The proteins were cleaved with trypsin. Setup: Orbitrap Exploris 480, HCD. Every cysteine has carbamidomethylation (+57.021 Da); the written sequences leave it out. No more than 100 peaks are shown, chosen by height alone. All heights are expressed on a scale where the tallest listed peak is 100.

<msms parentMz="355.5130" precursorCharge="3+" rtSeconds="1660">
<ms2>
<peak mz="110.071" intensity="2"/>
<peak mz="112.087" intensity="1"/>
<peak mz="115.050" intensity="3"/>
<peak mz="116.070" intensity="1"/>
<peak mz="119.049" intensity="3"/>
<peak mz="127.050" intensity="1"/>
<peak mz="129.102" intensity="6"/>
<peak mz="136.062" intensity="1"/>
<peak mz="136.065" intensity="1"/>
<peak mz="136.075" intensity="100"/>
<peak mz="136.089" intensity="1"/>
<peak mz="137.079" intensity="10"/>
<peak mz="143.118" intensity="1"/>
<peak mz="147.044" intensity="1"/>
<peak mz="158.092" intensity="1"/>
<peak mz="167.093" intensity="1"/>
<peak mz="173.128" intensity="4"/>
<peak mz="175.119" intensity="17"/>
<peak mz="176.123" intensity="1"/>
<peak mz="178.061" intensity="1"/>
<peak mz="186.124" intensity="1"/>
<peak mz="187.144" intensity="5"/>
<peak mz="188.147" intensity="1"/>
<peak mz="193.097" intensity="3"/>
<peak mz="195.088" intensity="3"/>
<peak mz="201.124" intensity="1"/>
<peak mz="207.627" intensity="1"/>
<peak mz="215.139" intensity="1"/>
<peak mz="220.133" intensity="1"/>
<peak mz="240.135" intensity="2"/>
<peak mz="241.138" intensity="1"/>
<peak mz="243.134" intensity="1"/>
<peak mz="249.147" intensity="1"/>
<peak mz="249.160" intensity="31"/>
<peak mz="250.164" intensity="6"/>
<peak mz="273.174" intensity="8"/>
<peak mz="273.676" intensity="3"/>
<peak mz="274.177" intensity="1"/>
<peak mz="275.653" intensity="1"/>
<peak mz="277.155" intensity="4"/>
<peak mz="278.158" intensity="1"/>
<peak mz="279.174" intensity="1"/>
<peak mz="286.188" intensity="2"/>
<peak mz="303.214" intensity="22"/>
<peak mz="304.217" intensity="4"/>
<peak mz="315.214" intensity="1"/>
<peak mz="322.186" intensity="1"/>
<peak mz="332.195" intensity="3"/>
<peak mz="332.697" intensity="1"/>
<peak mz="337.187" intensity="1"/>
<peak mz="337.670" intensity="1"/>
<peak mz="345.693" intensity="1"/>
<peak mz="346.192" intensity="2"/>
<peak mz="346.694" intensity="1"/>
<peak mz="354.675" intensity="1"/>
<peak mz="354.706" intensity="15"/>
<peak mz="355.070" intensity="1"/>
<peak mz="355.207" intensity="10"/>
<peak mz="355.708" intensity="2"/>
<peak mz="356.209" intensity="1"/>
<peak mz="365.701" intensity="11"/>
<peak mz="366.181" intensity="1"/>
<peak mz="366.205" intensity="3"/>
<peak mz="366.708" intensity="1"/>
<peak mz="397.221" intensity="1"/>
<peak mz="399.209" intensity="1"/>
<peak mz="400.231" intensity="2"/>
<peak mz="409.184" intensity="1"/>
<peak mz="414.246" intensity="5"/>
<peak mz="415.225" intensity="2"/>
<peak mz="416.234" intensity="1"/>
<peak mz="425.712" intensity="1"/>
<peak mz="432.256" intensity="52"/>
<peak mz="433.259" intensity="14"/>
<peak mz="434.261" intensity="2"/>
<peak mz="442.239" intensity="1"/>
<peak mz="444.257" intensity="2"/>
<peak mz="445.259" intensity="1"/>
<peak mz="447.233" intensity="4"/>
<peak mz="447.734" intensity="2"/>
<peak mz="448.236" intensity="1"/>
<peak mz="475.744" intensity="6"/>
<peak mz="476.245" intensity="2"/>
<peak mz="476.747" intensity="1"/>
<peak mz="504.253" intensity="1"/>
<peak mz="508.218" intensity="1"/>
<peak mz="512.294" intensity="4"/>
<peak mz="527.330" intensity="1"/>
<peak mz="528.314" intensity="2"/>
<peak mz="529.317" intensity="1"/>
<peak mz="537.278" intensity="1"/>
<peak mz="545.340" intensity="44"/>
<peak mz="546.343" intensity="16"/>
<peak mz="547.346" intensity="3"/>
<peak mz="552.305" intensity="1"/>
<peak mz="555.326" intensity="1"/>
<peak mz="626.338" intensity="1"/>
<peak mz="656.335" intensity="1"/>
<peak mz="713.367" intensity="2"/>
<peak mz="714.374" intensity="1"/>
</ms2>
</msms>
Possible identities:
1. GGGYSSRPQR, 99%
Calculated mass: 1063.5159 Da | Precursor mass error: +1.2 ppm | Explained intensity: 35% | Cleavages seen: 7 of 9 | Measured neutral mass: 1063.517 Da
What each peak is:
ion	m/z
imm. R-NH3	112.087
b2	115.050
imm. Y	136.075
imm. Y isotope	137.079
y1-NH3	158.092
y1	175.119
y1 isotope	176.123
y5^2	322.186
y6^2	365.701
y6^2 isotope	366.205
y6^2 2nd isotope	366.708
y3	400.231
y7^2	447.233
y7^2 isotope	447.734
y7^2 2nd isotope	448.236
y8^2	475.744
y8^2 isotope	476.245
y8^2 2nd isotope	476.747
y9^2	504.253
y5-NH3	626.338
y6-NH3	713.367
y6-NH3 isotope	714.374